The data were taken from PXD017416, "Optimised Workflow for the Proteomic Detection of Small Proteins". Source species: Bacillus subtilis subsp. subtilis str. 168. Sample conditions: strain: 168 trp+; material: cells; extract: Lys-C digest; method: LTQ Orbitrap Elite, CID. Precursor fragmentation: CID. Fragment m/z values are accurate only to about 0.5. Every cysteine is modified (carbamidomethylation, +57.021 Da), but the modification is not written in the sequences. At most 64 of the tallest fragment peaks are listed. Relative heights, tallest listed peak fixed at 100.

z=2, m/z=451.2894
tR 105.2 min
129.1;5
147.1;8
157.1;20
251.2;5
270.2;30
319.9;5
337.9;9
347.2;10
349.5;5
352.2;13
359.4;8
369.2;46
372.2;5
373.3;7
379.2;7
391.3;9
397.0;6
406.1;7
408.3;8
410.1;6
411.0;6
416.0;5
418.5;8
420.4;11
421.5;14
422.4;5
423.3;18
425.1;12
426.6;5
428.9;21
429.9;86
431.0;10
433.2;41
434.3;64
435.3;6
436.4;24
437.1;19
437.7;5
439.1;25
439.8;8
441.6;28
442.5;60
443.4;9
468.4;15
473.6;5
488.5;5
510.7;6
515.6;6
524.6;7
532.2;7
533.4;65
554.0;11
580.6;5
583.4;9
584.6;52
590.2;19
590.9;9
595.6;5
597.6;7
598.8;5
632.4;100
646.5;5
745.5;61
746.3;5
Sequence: (+43.01)-IIVVSVTK
Confidence: very likely, 85%
Competing matches: none close
Calculated mass: 900.5644 Da
Precursor mass error: -0.2 ppm
Intensity explained: 44%
Backbone bonds with an ion: 6 of 7
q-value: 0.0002
From protein: Dephospho-CoA kinase (coaE, O34932)
Position in protein: 130-137
Taxon: Bacillus subtilis
Precursor neutral mass: 900.564 Da
Residues whose order the peaks leave open: V6-T7
Fragment assignments:
129.1;5 "unknown"
147.1;8 "y1"
157.1;20 "b1"
251.2;5 "unknown"
270.2;30 "b2"
319.9;5 "unknown"
337.9;9 "unknown"
347.2;10 "y3"
349.5;5 "unknown"
352.2;13 "unknown"
359.4;8 "unknown"
369.2;46 "b3"
372.2;5 "unknown"
373.3;7 "y7²⁺"
379.2;7 "unknown"
391.3;9 "unknown"
397.0;6 "unknown"
406.1;7 "unknown"
408.3;8 "unknown"
410.1;6 "unknown"
411.0;6 "unknown"
416.0;5 "unknown"
418.5;8 "unknown"
420.4;11 "unknown"
421.5;14 "unknown"
422.4;5 "unknown"
423.3;18 "unknown"
425.1;12 "unknown"
426.6;5 "unknown"
428.9;21 "unknown"
429.9;86 "unknown"
431.0;10 "unknown"
433.2;41 "unknown"
434.3;64 "y4"
435.3;6 "y4 iso1"
436.4;24 "unknown"
437.1;19 "unknown"
437.7;5 "unknown"
439.1;25 "unknown"
439.8;8 "unknown"
441.6;28 "unknown"
442.5;60 "precursor-H2O²⁺"
443.4;9 "unknown"
468.4;15 "b4"
473.6;5 "unknown"
488.5;5 "unknown"
510.7;6 "unknown"
515.6;6 "unknown"
524.6;7 "unknown"
532.2;7 "unknown"
533.4;65 "y5"
554.0;11 "unknown"
580.6;5 "unknown"
583.4;9 "unknown"
584.6;52 "unknown"
590.2;19 "unknown"
590.9;9 "unknown"
595.6;5 "unknown"
597.6;7 "unknown"
598.8;5 "unknown"
632.4;100 "y6"
646.5;5 "unknown"
745.5;61 "y7"
746.3;5 "y7 iso1"